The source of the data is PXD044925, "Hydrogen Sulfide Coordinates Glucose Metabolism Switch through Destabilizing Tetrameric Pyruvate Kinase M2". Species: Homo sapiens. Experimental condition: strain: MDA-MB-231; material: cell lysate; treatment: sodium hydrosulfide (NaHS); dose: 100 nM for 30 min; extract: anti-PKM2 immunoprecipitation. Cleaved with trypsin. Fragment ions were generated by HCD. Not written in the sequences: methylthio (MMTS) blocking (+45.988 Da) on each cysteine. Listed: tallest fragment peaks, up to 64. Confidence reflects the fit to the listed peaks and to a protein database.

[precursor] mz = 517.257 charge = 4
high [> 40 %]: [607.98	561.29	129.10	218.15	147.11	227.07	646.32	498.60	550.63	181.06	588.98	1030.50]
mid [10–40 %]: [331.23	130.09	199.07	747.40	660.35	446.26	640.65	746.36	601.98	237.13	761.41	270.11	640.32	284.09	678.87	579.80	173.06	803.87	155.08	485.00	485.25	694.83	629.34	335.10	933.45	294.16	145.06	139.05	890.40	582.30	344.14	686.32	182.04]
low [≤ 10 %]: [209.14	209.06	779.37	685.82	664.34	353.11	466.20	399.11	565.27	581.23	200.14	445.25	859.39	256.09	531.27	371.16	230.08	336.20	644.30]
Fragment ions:
147.11  y1
218.15  y2
331.23  y3
446.26  y4
561.29  y5
660.35  y6
761.41  y7
933.45  y9
1030.50  y10
579.80  y11(2+)
629.34  y12(2+)
678.87  y13(2+)
747.40  y14(2+)
498.60  y14(3+)
550.63  y16(3+)
588.98  y17(3+)
607.98  y18(3+)
646.32  y19(3+)
485.00  y19(4+)
129.10  y1-18
130.09  y1-17
200.14  y2-18
227.07  b2-18
284.09  b3-18
399.11  b4-18
890.40  b9-18
644.30  b13-18(2+)
694.83  b14-18(2+)
145.06  int. DG-28
155.08  int. PG
173.06  int. DG
209.14  int. VH-28
230.08  int. GN(deam)G
237.13  int. VH
270.11  int. PGD
294.16  int. GVH
336.20  int. VHV
344.14  int. N(deam)DI
371.16  int. PGDT
485.25  y19(4+) M+1
Best match: EDGN(deam)GVHVVKPGDTVN(deam)DIAK - 0.95
Molecular formula: C87H140N24O34; Intensity explained: 78%; From protein: Immunoglobulin G-binding protein A (spa, P38507); Location: 409-428; Taxon: Staphylococcus aureus; Residues whose order the peaks leave open: G5-V6, G12-D13